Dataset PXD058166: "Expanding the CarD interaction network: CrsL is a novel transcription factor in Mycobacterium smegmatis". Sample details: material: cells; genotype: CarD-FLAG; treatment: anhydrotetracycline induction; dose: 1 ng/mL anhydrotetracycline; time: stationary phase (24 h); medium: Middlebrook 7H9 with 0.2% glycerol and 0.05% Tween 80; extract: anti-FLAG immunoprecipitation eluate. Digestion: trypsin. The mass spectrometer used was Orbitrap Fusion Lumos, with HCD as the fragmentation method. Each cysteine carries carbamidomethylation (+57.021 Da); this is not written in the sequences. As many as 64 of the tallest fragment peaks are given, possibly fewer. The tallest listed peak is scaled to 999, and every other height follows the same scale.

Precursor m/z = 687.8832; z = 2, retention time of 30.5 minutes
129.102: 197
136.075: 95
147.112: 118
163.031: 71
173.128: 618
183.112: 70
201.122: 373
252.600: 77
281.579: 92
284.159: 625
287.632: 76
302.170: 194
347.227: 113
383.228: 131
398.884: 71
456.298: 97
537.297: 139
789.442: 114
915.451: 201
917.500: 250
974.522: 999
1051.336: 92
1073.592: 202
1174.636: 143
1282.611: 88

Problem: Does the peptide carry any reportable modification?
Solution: No, there is none to report.

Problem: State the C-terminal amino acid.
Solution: Residue: lysine (K).

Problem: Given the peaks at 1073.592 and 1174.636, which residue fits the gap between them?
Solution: The match is threonine (T): gap 101.044, residue mass 101.048.

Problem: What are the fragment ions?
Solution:
y1 +K: 147.112
y3 +TV: 347.227
y7: 789.442
y9 +GA: 917.500
y10 +G: 974.522
y11 +V: 1073.592
y11²⁺: 537.297
y12 +T: 1174.636
b2 +SL: 201.122
b3 +T: 302.170
b10: 915.451
y1-H2O: 129.102
b2-H2O: 183.112
b3-H2O: 284.159
b4-H2O: 383.228
a2: 173.128

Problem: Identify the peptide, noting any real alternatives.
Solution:
1) SLTVGGANNTLTVK: 99%